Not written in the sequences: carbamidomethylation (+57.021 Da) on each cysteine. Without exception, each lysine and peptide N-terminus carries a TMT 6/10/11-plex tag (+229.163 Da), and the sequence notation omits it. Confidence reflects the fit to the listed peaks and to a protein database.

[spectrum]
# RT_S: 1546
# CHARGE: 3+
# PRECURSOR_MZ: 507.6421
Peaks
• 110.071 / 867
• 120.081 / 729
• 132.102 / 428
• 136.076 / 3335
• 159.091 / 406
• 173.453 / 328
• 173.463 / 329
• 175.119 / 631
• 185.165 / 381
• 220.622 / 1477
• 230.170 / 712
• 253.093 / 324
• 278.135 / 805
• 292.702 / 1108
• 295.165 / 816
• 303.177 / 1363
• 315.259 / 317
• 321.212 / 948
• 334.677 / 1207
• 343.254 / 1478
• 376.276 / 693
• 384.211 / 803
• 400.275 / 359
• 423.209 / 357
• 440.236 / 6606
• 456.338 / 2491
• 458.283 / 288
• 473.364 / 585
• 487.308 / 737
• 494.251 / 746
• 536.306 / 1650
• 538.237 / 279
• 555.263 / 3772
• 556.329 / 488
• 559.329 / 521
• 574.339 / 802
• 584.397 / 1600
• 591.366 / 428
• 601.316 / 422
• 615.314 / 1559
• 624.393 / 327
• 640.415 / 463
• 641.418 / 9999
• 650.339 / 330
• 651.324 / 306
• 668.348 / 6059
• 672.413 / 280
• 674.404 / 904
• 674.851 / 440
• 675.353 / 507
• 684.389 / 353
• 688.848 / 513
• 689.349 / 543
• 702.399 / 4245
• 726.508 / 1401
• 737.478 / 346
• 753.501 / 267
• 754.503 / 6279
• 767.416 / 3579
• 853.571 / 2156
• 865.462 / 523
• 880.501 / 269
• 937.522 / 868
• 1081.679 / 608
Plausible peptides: {"LIQGLVLDHGAR": 0.99}
Monoisotopic mass: 1519.9038 Da
Intensity explained: 68%
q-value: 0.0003
Organism: Homo sapiens
Neutral mass: 1519.904 Da
Order not shown by the fragments: G10-A11
What each peak is:
H immonium 110.071
y1 175.119
y4++ 220.622
whole tag 230.170
DH internal 253.093
y5++ 278.135
y3 303.177
a1 315.259
y6++ 334.677
b1 343.254
y7++ 384.211
y4-NH3 423.209
y4 440.236
b2 456.338
y5-NH3 538.237
y5 555.263
b3 584.397
b4-NH3 624.393
b4 641.418
y6-H2O 650.339
y6-NH3 651.324
y6 668.348
a5 726.508
b5-NH3 737.478
b5 754.503
y7 767.416
b6 853.571
y8 880.501
y9 937.522
b8 1081.679

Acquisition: This one is from Homo sapiens. Conditions of this sample: material: sperm from semen; clinical group: normal. Protein digestion was performed with trypsin. Data were collected with HCD fragmentation on Orbitrap Fusion.